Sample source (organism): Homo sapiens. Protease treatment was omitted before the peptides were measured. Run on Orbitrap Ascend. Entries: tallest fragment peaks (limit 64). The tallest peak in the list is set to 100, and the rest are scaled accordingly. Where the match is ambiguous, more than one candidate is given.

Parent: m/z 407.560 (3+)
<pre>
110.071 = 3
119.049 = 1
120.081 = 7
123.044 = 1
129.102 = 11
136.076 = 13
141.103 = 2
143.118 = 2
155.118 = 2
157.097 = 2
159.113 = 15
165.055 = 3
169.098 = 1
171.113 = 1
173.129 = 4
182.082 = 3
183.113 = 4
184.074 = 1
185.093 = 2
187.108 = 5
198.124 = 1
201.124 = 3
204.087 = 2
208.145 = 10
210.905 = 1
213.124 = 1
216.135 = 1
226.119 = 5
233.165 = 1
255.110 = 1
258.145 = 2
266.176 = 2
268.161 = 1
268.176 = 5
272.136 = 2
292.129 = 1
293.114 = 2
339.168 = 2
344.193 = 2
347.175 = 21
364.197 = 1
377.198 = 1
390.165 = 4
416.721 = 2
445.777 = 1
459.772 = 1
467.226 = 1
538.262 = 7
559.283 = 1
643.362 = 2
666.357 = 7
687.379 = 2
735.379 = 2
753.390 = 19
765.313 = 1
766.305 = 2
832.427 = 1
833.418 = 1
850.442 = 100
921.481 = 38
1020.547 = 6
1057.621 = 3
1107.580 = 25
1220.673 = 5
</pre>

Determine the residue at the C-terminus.
Tyrosine, i.e. Y.

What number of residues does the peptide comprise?
A total of 11 residues.

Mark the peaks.
y1 +Y 182.082
y3 +RE 467.226
y4 +A 538.262
y5 +K 666.357
y6 +S 753.390
y6++ 377.198
y7 +P 850.442
y8 +A 921.481
y9 +V 1020.547
y10 +S 1107.580
b2 +LS 201.124
y2-H2O 293.114
y6-H2O 735.379
y7-H2O 832.427
y7-NH3 833.418
y7-H2O++ 416.721
b2-H2O 183.113
a2 173.129
int(AP-CO) 141.103
int(VA-CO) 143.118
int(PS-CO) 157.097
int(SV-CO) 159.113
int(AP) 169.098
int(VA) 171.113
int(PS) 185.093
int(SV) 187.108
int(SK-H2O) 198.124
int(SK) 216.135
int(SVA) 258.145
imm Y 136.076

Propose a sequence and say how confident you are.
LSVAPSKAREY
Confidence: 99%

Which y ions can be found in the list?
y1, y3, y4, y5, y6, y7, y8, y9 and y10.